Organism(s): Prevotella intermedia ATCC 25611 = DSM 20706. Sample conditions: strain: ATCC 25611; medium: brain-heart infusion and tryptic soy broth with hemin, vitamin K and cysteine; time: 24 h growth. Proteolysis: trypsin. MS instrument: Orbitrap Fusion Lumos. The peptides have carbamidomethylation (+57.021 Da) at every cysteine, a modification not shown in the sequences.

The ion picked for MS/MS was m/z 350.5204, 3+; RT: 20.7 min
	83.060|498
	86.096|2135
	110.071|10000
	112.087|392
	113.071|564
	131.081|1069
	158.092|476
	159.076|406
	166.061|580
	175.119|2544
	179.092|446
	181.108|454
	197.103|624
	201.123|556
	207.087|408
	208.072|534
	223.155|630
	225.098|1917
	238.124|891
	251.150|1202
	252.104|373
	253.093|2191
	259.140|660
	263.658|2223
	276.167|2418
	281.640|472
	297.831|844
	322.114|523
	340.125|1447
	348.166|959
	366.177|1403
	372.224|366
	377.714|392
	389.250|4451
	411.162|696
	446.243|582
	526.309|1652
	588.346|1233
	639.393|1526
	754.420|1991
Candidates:
  ASHDLHLTR (99%)
PTMs: none; Elemental formula: C44H72N16O14; Monoisotopic mass: 1048.5414 Da; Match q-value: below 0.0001; Protein: Elongation factor G (fusA, A0A0S3UJJ2); Protein positions: 2-10; Organism: Prevotella intermedia; Measured neutral mass: 1048.539 Da; Order taken from the database: A1-S2
Fragment assignments: 110.071 imm H | 389.250 y3 | 175.119 y1 | 276.167 y2 | 263.658 y4++ | 253.093 internal HD | 86.096 imm L/I | 754.420 y6 | 225.098 internal SH | 526.309 y4 | 639.393 y5 | 340.125 internal SHD | 366.177 internal HDL | 251.150 internal LH | 131.081 a2 | 297.831 y7+++ | 411.162 b4 | 259.140 y2-NH3 | 223.155 internal LH-CO | 197.103 internal SH-CO | 446.243 y7++ | 322.114 internal SHD-H2O | 158.092 y1-NH3 | 207.087 internal SH-H2O | 159.076 b2 | 112.087 imm R-NH3 | 377.714 y6++ | 372.224 y3-NH3